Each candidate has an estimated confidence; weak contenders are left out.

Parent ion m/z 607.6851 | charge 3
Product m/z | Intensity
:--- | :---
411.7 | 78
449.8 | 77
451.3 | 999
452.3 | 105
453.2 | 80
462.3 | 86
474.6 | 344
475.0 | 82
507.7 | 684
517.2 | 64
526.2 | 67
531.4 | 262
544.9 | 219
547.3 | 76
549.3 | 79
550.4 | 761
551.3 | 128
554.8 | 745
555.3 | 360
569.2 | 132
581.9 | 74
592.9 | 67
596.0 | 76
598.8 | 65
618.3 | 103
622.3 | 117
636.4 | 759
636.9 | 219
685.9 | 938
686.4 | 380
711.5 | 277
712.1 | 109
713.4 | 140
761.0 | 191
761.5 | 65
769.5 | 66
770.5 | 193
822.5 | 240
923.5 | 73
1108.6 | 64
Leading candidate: [TMTpro]-M[Oxidation]ITGVTQGYVK[TMTpro] (0.99)
Modifications: a TMTpro tag on the N-terminus, oxidation on M1 and a TMTpro tag on K11 | Molecular formula: C69[13C]14H139N15[15N]4O23S | Precursor error: -1.6 ppm | Bonds covered: 6 of 10 | Observed mass: 1820.033 Da | Cleavage: one end was not made by the enzyme
Assignments: 451.3 y1 | 550.4 y2 | 713.4 y3 | 770.5 y4 | 449.8 y5²⁺ | 822.5 b5 | 411.7 b5²⁺ | 923.5 b6 | 462.3 b6²⁺ | 526.2 b7²⁺ | 1108.6 b8 | 554.8 b8²⁺ | 636.4 b9²⁺ | 547.3 b2-H2O | 517.2 b7-H2O²⁺ | 685.9 b10²⁺ or y10²⁺ | 551.3 y2+i

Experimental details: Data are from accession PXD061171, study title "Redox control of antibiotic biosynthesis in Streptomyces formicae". The sample comes from Streptomyces formicae. Conditions of this sample: material: whole-cell biomass; medium: SFM agar; time: 5 days growth. Peptides were generated by digestion with trypsin. MS2 spectra: CID, acquired on Orbitrap Eclipse. Low-resolution MS/MS; allow 0.5 m/z on fragment masses.